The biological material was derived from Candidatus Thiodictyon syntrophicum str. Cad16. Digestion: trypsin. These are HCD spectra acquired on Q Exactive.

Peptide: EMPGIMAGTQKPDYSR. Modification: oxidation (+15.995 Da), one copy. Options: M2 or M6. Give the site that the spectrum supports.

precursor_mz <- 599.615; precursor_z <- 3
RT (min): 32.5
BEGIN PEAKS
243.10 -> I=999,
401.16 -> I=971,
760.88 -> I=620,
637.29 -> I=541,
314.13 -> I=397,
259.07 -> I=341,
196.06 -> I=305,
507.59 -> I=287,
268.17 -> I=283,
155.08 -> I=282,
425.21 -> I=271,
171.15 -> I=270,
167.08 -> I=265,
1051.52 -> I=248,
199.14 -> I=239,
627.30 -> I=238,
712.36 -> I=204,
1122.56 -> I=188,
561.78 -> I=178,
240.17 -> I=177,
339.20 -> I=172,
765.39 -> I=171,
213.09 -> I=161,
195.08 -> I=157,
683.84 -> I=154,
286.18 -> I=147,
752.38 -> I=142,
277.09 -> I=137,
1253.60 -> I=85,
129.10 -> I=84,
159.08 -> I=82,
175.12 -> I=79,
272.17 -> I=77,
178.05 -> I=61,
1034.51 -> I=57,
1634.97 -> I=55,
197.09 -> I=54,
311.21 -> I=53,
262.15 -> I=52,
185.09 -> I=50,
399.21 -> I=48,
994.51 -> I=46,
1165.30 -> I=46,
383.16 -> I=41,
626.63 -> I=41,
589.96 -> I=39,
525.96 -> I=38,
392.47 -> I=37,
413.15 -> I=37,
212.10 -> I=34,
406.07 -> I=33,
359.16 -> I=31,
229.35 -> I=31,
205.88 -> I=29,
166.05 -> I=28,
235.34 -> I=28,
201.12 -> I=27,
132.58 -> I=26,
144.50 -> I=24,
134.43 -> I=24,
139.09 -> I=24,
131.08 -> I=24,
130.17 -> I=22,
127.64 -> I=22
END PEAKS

Answer: M2 (EM[Oxidation]PGIMAGTQKPDYSR). Looking at y11++ at 627.30, y13++ at 712.36 and y14++ at 760.88, the match is with M2, not with M6.

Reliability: almost certain
Peak assignments: 175.12 = y1, 262.15 = y2, 425.21 = y3, 637.29 = y5, 765.39 = y6, 1051.52 = y9, 1122.56 = y10, 561.78 = y10++, 1253.60 = y11, 627.30 = y11++, 683.84 = y12++, 712.36 = y13++, 760.88 = y14++, 507.59 = y14+++, 277.09 = b2, 213.09 = b2-CH4SO, 259.07 = b2-H2O, 413.15 = b4-H2O, 268.17 = int PGI, 399.21 = int PGIM